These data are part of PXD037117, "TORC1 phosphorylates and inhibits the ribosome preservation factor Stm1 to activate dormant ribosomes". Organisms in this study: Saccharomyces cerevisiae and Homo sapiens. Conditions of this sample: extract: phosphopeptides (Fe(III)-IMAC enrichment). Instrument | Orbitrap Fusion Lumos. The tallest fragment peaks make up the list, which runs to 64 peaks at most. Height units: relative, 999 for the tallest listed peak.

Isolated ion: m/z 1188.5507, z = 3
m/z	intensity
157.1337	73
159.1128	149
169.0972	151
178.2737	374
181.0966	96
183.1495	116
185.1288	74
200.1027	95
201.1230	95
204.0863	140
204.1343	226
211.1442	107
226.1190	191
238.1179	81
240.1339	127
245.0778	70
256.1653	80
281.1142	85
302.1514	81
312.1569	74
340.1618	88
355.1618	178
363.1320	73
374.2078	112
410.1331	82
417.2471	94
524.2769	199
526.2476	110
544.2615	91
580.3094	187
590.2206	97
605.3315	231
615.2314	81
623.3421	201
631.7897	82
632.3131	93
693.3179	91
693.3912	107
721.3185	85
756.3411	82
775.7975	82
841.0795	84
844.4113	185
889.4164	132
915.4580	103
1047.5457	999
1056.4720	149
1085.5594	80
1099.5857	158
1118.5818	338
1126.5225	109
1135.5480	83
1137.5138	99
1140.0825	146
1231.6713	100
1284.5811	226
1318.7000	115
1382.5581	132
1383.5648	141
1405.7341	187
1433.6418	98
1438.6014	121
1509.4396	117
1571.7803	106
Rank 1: unassigned